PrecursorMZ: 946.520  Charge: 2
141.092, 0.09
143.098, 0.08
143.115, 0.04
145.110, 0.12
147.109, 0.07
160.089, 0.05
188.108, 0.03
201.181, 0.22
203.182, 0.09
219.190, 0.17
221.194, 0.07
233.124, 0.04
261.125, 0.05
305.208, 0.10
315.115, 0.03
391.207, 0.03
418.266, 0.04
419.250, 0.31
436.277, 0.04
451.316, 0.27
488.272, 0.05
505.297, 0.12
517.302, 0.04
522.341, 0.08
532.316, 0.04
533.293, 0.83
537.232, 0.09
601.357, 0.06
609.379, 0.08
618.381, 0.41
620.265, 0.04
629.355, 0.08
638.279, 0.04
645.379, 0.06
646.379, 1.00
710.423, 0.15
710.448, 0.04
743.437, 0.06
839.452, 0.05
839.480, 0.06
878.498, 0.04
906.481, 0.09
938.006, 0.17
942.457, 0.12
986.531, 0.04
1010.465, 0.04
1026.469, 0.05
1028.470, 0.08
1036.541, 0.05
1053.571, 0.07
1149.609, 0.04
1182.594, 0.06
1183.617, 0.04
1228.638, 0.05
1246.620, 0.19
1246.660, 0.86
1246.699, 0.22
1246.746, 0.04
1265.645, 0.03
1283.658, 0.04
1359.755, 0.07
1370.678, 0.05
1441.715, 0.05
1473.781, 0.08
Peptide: [iTRAQ8plex]-NNIPYFETSAK[iTRAQ8plex]
Confidence: 0.99
Mods: an iTRAQ 8-plex tag on the N-terminus and an iTRAQ 8-plex tag on K11; Molecular formula: C72[13C]14H134N20[15N]2O25; Calculated mass: 1891.0301 Da; Explained intensity: 68%; Backbone bonds with an ion: 10 of 10; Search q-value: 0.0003; Neutral mass: 1891.025 Da
Peak annotations:
646.379	b3
1246.660	y8
533.293	b2
618.381	a3
419.250	b1
451.316	y1
938.006	p-NH3²⁺
710.423	y4
505.297	a2
305.208	whole tag
906.481	b5
537.232	PYFE internal
1473.781	y10
609.379	y3
629.355	b3-NH3
1359.755	y9
1053.571	b6
743.437	b4
1182.594	b7
839.480	y5
1228.638	y8-H2O
1441.715	b10
1036.541	b6-NH3
1370.678	b9
638.279	PYFET internal
986.531	y6
878.498	a5
1149.609	y7
1283.658	b8
1265.645	b8-H2O

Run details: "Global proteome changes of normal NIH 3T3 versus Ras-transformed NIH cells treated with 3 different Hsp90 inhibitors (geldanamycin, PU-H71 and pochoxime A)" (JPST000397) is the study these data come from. Sample origin: Mus musculus. Sample conditions: material: cultured fibroblast cells; time: 24 h treatment; medium: DMEM with 10% fetal bovine serum; mixed in run: normal NIH-3T3 and Ras-transformed NIH-3T3 cells treated with vehicle (DMSO), geldanamycin, PU-H71 or pochoxime A. Proteolysis: trypsin. Instrument for these spectra: TripleTOF 5600.